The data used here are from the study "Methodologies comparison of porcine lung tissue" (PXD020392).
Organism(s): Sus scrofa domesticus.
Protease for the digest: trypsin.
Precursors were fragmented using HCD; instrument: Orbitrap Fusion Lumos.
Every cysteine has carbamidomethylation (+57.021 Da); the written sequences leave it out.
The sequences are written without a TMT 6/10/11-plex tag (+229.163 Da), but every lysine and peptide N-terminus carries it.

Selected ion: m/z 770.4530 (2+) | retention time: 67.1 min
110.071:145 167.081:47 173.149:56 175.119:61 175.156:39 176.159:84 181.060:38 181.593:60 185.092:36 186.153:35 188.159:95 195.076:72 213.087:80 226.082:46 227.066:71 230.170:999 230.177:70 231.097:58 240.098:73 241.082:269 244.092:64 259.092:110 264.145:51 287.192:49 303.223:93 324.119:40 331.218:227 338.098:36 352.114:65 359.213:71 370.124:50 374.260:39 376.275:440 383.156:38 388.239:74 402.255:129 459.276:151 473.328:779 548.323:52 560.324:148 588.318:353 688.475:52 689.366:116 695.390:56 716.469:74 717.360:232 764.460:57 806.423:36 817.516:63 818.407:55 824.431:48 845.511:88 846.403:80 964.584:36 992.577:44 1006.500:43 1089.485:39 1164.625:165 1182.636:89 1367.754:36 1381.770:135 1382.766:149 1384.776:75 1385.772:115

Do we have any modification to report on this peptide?
No modification to report.

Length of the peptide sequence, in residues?
A total of 7 residues.

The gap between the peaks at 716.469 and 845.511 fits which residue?
With a residue mass of 129.043, glutamate (E) matches the gap of 129.042.

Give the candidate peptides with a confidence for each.
1. EKEFGDK (0.98)

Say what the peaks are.
ion	m/z
tag ion	230.17
y1	376.28
a1	331.22
b6	1164.63
b3	845.51
b2	716.47
b1	359.21
a3	817.52
y4	695.39
y3	548.32
a2	688.48
y5	824.43
b4	992.58
a4	964.58
y5-H2O	806.42
Likely co-fragmented peptide: TAGEEEQDQEEEEEM[+15.9949]TDSPGHPK (4+, m/z 769.85): b2 402.26, b3 459.28, y2 473.33, b4 588.32, b5 717.36, y5 764.46, b6 846.40, b8 1089.49